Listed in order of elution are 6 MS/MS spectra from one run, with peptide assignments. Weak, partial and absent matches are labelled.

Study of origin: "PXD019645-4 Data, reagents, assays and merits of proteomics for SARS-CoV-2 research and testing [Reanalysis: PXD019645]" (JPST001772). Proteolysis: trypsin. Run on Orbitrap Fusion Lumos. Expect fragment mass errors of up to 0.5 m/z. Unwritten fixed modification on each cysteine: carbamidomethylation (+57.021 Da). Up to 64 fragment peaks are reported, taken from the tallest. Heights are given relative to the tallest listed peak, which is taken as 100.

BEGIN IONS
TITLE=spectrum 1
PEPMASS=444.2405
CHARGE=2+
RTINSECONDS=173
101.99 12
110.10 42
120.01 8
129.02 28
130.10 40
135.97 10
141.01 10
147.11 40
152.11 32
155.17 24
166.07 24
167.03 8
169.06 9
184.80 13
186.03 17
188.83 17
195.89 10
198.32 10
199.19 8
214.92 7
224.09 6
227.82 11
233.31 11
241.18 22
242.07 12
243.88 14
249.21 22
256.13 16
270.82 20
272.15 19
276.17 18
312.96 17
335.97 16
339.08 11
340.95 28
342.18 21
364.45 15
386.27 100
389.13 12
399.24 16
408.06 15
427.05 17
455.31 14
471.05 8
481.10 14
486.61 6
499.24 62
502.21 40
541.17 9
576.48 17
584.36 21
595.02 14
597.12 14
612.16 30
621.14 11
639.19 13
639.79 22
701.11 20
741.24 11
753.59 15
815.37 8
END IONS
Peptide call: unidentified
Measured neutral mass: 886.466 Da

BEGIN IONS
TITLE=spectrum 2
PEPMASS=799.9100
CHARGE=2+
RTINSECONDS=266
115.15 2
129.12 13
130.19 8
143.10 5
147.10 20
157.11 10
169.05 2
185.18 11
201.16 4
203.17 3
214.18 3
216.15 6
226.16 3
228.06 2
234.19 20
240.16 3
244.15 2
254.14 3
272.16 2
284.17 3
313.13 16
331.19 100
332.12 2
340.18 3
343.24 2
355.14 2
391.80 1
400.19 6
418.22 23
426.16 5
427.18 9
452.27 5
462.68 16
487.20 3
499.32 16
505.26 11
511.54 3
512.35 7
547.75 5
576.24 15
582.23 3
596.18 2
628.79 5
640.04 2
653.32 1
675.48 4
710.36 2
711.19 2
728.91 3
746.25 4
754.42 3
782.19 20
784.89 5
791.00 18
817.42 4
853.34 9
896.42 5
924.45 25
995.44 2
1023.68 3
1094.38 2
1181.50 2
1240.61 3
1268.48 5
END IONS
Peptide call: no confident match
Measured neutral mass: 1597.805 Da

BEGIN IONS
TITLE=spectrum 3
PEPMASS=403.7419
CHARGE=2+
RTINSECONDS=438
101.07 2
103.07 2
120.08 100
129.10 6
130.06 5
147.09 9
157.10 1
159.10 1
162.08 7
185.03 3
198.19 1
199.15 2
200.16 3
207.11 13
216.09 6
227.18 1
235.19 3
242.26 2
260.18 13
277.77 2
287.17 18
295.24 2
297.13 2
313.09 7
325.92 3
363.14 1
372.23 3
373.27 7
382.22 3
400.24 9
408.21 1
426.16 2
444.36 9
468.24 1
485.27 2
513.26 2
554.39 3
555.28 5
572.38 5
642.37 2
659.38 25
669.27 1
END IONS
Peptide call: FSQALLK 0.95
Mods: none
Measured neutral mass: 805.469 Da
Peak annotations:
- 147.09: y1
- 260.18: y2
- 373.27: y3
- 444.36: y4
- 572.38: y5
- 287.17: y5^2
- 659.38: y6
- 235.19: b2
- 129.10: y1-H2O
- 242.26: y2-H2O
- 554.39: y5-H2O
- 555.28: y5-NH3
- 207.11: a2

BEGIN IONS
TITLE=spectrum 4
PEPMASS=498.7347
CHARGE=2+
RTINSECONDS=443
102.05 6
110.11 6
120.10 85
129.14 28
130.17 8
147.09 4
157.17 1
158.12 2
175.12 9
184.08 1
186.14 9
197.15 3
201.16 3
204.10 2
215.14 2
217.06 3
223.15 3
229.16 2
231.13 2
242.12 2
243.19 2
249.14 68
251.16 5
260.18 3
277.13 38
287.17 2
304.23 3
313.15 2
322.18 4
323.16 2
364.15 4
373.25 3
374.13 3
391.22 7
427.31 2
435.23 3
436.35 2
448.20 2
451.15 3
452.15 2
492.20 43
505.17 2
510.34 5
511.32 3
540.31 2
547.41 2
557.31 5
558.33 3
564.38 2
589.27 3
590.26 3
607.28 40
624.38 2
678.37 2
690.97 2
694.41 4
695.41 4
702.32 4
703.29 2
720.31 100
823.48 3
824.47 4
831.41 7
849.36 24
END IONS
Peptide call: FELDTSER 0.99
Mods: none
Measured neutral mass: 995.455 Da
Peak annotations:
- 175.12: y1
- 391.22: y3
- 492.20: y4
- 607.28: y5
- 720.31: y6
- 849.36: y7
- 277.13: b2
- 287.17: y2-NH3
- 374.13: y3-NH3
- 702.32: y6-H2O
- 831.41: y7-H2O
- 249.14: a2

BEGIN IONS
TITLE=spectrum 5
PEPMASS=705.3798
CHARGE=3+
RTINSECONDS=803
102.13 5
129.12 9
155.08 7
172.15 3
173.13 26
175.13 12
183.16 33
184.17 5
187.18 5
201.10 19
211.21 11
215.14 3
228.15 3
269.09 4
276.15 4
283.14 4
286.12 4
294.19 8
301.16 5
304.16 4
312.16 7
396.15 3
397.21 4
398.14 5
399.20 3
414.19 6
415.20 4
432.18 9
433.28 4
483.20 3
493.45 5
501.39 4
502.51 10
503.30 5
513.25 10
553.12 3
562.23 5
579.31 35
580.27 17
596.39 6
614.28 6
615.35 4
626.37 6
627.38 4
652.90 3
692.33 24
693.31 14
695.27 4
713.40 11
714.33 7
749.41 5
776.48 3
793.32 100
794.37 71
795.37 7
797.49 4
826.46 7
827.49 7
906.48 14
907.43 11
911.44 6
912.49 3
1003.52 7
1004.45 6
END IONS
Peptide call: no confident match
Measured neutral mass: 2113.118 Da

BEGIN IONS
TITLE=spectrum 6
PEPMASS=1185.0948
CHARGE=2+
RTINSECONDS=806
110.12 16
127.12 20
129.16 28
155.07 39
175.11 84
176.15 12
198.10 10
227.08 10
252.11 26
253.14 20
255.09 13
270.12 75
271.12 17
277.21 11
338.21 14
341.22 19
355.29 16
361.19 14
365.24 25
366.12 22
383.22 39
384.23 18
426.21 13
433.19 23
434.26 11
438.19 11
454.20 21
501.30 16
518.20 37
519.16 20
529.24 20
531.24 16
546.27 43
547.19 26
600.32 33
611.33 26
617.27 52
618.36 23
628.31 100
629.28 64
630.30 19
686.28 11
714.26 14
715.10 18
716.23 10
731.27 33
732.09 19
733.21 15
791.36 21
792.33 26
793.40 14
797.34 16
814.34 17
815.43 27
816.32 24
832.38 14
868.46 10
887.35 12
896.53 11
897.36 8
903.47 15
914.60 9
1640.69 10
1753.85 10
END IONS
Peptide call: unassigned
Measured neutral mass: 2368.175 Da